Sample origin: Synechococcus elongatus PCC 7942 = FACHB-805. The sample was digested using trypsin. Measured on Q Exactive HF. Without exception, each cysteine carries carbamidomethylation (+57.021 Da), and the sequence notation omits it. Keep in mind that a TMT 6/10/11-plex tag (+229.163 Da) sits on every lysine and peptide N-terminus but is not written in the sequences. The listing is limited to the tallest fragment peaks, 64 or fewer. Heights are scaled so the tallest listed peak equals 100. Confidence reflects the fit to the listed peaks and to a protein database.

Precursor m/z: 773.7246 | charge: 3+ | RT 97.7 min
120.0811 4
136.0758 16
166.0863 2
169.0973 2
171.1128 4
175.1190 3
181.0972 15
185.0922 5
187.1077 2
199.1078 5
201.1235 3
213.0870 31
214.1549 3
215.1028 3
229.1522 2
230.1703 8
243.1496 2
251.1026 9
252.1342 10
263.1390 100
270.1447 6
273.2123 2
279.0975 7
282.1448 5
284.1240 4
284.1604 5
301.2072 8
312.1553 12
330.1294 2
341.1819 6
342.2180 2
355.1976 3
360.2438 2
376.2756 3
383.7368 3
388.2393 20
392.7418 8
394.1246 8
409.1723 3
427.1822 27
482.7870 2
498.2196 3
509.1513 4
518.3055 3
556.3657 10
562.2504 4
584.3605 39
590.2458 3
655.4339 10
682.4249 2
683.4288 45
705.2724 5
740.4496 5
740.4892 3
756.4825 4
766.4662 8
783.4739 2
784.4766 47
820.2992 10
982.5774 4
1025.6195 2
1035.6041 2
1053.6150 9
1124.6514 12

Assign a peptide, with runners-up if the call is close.
1) ASPVVTPTAAPDVDYDDIPF (very high, 99%)

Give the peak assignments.
263.1390 [y2] | 784.4766 [b6] | 683.4288 [b5] | 584.3605 [b4] | 213.0870 [internal PD] | 427.1822 [internal PDVD] | 388.2393 [b2] | 136.0758 [Y immonium] | 181.0972 [internal TP-H2O] | 312.1553 [internal PDV] | 1124.6514 [b10] | 556.3657 [a4] | 252.1342 [internal PTA-H2O] | 655.4339 [a5] | 1053.6150 [b9] | 251.1026 [internal DY-CO] | 301.2072 [b1] | 394.1246 [internal DYD] | 230.1703 [whole tag] | 766.4662 [b6-H2O] | 279.0975 [internal DY] | 341.1819 [internal PTAA] | 270.1447 [internal PTA] | 284.1604 [internal SPV] | 199.1078 [internal TP] | 185.0922 [internal SP] | 705.2724 [internal PDVDYD] | 756.4825 [a6] | 982.5774 [b8] | 171.1128 [internal TP-CO] | 509.1513 [internal DYDD] | 120.0811 [F immonium] | 284.1240 [internal APD] | 590.2458 [internal PDVDY] | 201.1235 [internal VT] | 215.1028 [internal DV] | 187.1077 [internal DV-CO] | 273.2123 [a1] | 1035.6041 [b9-H2O] | 166.0863 [y1] | 330.1294 [internal DVD] | 360.2438 [a2] | 169.0973 [internal AP] | 1025.6195 [a9]

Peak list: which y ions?
y1 and y2.

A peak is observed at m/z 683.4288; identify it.
That peak, m/z 683.4288, is b5: the first 5 residues (ASPVV), charge 1+.